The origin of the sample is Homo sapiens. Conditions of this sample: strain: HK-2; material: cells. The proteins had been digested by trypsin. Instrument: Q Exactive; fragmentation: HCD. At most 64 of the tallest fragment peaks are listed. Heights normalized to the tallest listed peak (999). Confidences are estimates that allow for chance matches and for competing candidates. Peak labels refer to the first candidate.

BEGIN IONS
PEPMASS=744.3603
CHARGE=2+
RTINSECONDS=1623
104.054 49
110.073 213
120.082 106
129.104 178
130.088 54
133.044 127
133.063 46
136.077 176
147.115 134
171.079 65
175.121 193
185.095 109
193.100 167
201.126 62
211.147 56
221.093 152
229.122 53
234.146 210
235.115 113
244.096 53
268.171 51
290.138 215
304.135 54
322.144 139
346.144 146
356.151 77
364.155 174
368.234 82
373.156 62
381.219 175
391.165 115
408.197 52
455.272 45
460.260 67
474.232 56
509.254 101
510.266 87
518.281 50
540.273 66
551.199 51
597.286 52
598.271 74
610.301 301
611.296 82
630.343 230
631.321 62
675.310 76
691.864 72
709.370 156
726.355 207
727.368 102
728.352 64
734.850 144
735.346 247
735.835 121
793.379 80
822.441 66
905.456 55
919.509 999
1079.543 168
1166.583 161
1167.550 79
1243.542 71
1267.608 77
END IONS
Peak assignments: y1 +R (175.12), y4 +GYN (509.25), y5 +T (610.30), y6 +V (709.37), y8 +PL (919.51), y8²⁺ (460.26), y9 +C[+57.0215] (1079.54), y9²⁺ (540.27), y10 +S (1166.58), y11 +T (1267.61), b2 +GY (221.09), b3 +T (322.14), b3-H2O (304.14), b4-H2O (391.17), b5-H2O (551.20), a2 (193.10), precursor-H2O²⁺ (735.35), precursor-NH3²⁺ (735.84), internal VT (201.13), internal PL (211.15), Imm-C(cam) (133.04), Imm-Y (136.08)
Assignment: GYTSC[+57.0215]PLVTGYNR
Chance of being right: 99%
Molecular formula: C64H98N18O21S
Calculated monoisotopic mass: 1486.6875 Da
Precursor error: +12.5 ppm
Share of listed intensity explained: 47%
Bonds covered: 8 of 12
Source protein: Sulfide:quinone oxidoreductase, mitochondrial (SQOR, Q9Y6N5)
Position in protein: 375-387
Organism: Homo sapiens